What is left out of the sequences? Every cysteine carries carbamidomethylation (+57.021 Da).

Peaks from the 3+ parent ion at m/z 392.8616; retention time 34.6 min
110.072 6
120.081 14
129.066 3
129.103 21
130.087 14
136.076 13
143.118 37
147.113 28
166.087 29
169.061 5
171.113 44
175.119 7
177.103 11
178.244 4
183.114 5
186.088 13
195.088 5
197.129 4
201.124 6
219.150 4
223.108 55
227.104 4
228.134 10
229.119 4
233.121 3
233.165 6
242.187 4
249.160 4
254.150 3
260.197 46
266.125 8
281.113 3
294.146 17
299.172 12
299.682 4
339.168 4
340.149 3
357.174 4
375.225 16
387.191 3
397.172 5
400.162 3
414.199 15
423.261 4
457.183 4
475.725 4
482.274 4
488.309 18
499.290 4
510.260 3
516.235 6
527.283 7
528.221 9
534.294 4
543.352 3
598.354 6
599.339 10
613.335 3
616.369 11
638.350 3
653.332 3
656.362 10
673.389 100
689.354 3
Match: AGHFDPEYLK
Confidence: 0.99
Mods: none
Chemical formula: C55H77N13O16
Precursor error: +1.6 ppm
Observed mass: 1175.563 Da
Termini: one end was not made by the enzyme
Peak annotations: 260.197 (y2), 147.113 (y1), 129.103 (y1-H2O), 130.087 (y1-NH3), 120.081 (imm F), 136.076 (imm Y), 528.221 (b5), 266.125 (b3), 110.072 (imm H), 242.187 (y2-H2O), 457.183 (internal GHFD), 423.261 (y3), 534.294 (y4-H2O), 387.191 (prec-NH3+++), 129.066 (b2), 400.162 (internal HFD)

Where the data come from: Sample source (organism): Moorella thermoacetica ATCC 39073. Recorded for this sample: strain: ATCC 39073. Digestion protease: trypsin. Tandem mass spectra were obtained on Orbitrap Fusion Lumos by means of HCD fragmentation.